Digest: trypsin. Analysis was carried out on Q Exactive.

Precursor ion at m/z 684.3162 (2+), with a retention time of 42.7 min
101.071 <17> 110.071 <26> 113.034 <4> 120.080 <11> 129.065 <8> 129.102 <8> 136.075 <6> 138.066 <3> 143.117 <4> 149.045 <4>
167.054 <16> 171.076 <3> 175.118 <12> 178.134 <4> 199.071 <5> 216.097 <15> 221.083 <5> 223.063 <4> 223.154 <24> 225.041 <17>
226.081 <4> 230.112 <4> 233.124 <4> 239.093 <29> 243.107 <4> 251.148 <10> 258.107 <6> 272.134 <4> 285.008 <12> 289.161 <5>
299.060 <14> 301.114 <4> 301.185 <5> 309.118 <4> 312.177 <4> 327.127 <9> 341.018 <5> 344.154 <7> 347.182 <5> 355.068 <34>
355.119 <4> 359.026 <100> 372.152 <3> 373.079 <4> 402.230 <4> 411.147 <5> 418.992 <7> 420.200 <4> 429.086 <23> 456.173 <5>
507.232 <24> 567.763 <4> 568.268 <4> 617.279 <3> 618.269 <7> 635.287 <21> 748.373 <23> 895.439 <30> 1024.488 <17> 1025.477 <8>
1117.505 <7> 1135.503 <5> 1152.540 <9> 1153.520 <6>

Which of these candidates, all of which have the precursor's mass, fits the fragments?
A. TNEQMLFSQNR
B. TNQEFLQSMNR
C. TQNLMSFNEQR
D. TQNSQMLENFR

Choice B, TNQEFLQSMNR. b and y ions matched to peaks: 5 for A, 11 for B, 4 for C and 4 for D.

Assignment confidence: 99%
Assigned peaks: immonium Q (101.071) | immonium F (120.080) | y1 (175.118) | b2-NH3 (199.071) | b2 (216.097) | y2-NH3 (272.134) | y2 (289.161) | b3-NH3 (327.127) | b3 (344.154) | internal NQE (372.152) | y3 (420.200) | b4-NH3 (456.173) | y4 (507.232) | y9-H2O(2+) (567.763) | y9-H2O(2+) 13C (568.268) | y5-H2O (617.279) | y5-NH3 (618.269) | y5 (635.287) | y6 (748.373) | y7 (895.439) | y8 (1024.488) | y9 (1152.540)